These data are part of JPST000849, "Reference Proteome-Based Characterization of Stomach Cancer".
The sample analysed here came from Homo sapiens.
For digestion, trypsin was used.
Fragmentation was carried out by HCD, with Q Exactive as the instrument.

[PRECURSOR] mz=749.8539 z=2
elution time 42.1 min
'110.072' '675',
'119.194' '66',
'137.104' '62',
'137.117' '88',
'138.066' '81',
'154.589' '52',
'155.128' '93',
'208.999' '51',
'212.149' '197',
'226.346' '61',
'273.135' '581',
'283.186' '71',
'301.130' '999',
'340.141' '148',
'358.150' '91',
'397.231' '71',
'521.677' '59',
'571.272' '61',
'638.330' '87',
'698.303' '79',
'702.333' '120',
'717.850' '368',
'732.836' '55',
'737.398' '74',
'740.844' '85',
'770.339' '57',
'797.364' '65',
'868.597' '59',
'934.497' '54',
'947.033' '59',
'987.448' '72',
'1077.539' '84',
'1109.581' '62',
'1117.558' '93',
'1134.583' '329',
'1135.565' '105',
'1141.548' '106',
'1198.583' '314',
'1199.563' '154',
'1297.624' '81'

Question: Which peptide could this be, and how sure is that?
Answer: HYGPGWVSM[Oxidation]ANAGK[Label:13C(6)15N(2)] (99%)

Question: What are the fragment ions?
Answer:
imm H: 110.07
y1-H2O+: 137.12
y1+: 155.13
y2+: 212.15
a2+: 273.14
y3+: 283.19
b2+: 301.13
b3-H2O+: 340.14
b3+: 358.15
y4+: 397.23
y11++: 571.27
b6+: 698.30
y7+: 702.33
precursor-CH4SO++: 717.85
precursor-H2O++: 740.84
b7+: 797.36
y12-CH4SO+: 1134.58
y11+: 1141.55
y12+: 1198.58

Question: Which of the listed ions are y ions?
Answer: y1, y2, y3, y4, y7, y11 and y12.

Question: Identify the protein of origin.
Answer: Peptidyl-prolyl cis-trans isomerase B (PPIB, P23284), residues 132 to 145.

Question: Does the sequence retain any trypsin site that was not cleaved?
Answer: The peptide contains none.